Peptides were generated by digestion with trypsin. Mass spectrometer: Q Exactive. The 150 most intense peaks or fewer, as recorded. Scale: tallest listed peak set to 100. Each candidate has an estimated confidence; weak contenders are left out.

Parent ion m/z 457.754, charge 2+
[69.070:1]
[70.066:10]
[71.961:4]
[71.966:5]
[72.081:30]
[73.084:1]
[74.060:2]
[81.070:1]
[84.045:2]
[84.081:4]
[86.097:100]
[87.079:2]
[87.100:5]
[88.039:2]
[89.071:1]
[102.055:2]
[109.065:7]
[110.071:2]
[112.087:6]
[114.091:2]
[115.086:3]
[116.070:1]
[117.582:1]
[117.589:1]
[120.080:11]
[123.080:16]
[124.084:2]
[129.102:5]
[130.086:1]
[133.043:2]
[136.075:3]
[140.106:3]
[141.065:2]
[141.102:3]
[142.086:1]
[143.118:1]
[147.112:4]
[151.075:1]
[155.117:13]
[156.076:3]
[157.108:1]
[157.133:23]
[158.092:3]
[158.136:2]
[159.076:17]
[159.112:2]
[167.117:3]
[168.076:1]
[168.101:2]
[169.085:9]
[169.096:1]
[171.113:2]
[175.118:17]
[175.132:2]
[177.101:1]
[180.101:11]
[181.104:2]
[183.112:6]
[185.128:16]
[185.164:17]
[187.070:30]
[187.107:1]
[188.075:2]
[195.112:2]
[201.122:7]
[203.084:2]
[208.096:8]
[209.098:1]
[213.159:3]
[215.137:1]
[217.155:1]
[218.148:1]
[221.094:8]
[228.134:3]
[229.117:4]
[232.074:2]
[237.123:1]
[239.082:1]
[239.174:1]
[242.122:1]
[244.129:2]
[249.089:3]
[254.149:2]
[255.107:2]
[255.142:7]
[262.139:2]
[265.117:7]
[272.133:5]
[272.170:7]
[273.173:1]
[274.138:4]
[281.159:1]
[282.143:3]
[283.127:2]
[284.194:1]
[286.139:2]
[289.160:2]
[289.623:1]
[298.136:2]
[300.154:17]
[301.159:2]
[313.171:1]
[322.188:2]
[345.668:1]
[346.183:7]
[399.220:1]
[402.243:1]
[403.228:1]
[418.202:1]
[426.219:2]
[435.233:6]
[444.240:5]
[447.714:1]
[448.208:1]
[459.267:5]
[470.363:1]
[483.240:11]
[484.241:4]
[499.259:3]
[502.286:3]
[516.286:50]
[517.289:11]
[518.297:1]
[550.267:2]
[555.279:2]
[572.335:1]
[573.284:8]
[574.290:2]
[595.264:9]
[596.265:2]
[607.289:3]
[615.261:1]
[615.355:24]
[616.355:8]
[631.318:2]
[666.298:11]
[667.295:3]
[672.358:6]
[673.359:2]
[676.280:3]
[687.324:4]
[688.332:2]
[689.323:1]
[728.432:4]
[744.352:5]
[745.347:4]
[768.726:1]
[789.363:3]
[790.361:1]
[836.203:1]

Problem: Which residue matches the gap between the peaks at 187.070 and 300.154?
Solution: Subtraction gives 113.084, which matches the residue mass of leucine or isoleucine (L/I) (113.084).

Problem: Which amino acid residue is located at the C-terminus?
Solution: Arginine (R).

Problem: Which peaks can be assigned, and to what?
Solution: 72.081 [imm V], 73.084 [imm V M+1], 86.097 [imm L/I], 87.100 [imm L/I M+1], 88.039 [a1], 112.087 [imm R-NH3], 143.118 [internal GL-CO], 157.108 [y1-H2O], 157.133 [internal AL-CO], 158.092 [y1-NH3], 158.136 [internal AL-CO M+1], 159.076 [a2], 171.113 [internal GL], 175.118 [y1], 185.128 [internal AL], 185.164 [internal LV-CO], 187.070 [b2], 188.075 [b2 M+1], 213.159 [internal LV], 228.134 [internal LN], 272.133 [y2-NH3], 282.143 [b3-H2O], 284.194 [internal ALV], 289.160 [y2], 300.154 [b3], 301.159 [b3 M+1], 399.220 [b4], 402.243 [y3], 499.259 [y5-NH3], 516.286 [y5], 517.289 [y5 M+1], 518.297 [y5 M+2], 615.355 [y6], 616.355 [y6 M+1], 728.432 [y7]

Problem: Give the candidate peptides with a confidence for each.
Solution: DALVGGLNR
How sure: 99%

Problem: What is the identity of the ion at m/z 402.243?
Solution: Assignment for m/z 402.243: y3, i.e. the last 3 residues (LNR), charge 1+.

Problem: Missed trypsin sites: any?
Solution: No site was missed.

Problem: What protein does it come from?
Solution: Putative aminotransferase, PLP-dependent (yfdZ, A0A0K2GIQ6), residues 305 to 313.